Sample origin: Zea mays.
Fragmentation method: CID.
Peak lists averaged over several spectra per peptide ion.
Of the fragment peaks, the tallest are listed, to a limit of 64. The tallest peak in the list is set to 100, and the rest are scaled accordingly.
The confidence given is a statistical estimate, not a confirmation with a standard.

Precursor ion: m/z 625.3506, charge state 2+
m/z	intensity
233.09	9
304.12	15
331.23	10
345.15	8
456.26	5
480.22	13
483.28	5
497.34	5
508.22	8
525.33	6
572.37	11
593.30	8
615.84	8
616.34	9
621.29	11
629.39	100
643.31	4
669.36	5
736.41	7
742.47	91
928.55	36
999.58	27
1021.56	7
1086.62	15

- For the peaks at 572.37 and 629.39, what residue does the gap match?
  Measured gap 57.02 versus residue mass 57.02: a match to glycine (G).

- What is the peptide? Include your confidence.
  YSAWLGGAILAK (high, 99%)

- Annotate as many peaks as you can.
  233.09 = b2-H2O | 304.12 = b3-H2O | 331.23 = y3 | 345.15 = int SAW | 456.26 = y9-NH3^2 | 480.22 = a4 | 508.22 = b4 | 572.37 = y6 | 593.30 = a5 | 621.29 = b5 | 629.39 = y7 | 742.47 = y8 | 928.55 = y9 | 999.58 = y10 | 1086.62 = y11

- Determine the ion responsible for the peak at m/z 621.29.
  Peak at m/z 621.29, assigned b5: the first 5 residues (YSAWL), charge 1+.